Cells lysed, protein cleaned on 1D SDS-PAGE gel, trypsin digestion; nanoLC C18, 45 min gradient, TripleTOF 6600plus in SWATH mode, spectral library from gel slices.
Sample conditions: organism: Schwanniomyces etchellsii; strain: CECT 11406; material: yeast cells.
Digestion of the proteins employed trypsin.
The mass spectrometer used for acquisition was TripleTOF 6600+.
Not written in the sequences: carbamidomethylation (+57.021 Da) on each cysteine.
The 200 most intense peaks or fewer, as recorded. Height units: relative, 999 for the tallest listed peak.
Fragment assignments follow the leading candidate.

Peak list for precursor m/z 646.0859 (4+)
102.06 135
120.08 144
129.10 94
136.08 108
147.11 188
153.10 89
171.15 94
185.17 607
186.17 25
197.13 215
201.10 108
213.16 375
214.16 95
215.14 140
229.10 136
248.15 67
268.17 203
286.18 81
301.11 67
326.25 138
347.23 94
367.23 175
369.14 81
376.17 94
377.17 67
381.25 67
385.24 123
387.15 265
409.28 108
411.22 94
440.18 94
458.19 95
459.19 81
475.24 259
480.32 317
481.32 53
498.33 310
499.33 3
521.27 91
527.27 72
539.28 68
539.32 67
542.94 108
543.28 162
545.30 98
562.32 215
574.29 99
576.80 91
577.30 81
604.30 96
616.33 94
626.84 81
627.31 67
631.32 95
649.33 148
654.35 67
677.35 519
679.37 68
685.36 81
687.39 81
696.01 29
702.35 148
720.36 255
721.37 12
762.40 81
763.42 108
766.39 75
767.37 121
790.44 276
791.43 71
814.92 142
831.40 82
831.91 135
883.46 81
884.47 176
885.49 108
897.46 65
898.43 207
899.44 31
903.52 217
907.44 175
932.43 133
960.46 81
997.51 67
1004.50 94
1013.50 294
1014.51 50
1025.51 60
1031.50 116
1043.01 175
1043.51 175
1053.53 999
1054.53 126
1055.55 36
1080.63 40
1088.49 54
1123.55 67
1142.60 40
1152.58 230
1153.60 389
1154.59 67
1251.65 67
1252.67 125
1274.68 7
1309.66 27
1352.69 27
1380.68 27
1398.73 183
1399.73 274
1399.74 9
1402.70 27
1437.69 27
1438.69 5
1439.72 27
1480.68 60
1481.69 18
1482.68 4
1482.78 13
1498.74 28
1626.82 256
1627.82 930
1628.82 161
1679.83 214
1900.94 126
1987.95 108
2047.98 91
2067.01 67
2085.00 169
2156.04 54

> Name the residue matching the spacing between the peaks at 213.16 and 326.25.
That is a gap of 113.09, so it matches leucine or isoleucine (L/I) (residue mass 113.08).

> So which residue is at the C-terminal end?
Lysine [K].

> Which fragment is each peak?
* 102.06 = Imm-E
* 120.08 = Imm-F
* 136.08 = Imm-Y
* 147.11 = y1
* 185.17 = a2
* 186.17 = a2 isotope
* 213.16 = b2
* 214.16 = b2 isotope
* 268.17 = internal ITA-H2O
* 286.18 = internal ITA
* 326.25 = b3
* 376.17 = internal PMF
* 387.15 = internal PSSD
* 409.28 = b4-H2O
* 411.22 = y3
* 458.19 = internal VNED
* 475.24 = internal PMFV
* 480.32 = b5-H2O
* 481.32 = b5-H2O isotope
* 498.33 = b5
* 499.33 = b5 isotope
* 527.27 = y9^2
* 539.32 = y4
* 542.94 = y14^3
* 576.80 = y10^2
* 654.35 = y5
* 884.47 = b9
* 898.43 = y16-NH3^2
* 1053.53 = y9
* 1054.53 = y9 isotope
* 1152.58 = y10
* 1251.65 = y11
* 1398.73 = y12
* 1399.73 = y12 isotope
* 1399.74 = y12 isotope
* 1626.82 = y14
* 1679.83 = y15-H2O
* 2067.01 = y19-NH3

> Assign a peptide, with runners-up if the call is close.
VIITAPSSDAPMFVVGVNEDKYTK
Confidence: near certain, 99%
Probable second peptide in the scan: EIGKEYPDVKLDYELLDNTSLK/4 at m/z 646.34, with y5 562.32, y6 677.35, b6 720.36, y7 790.44, y8 903.52, b9 1031.50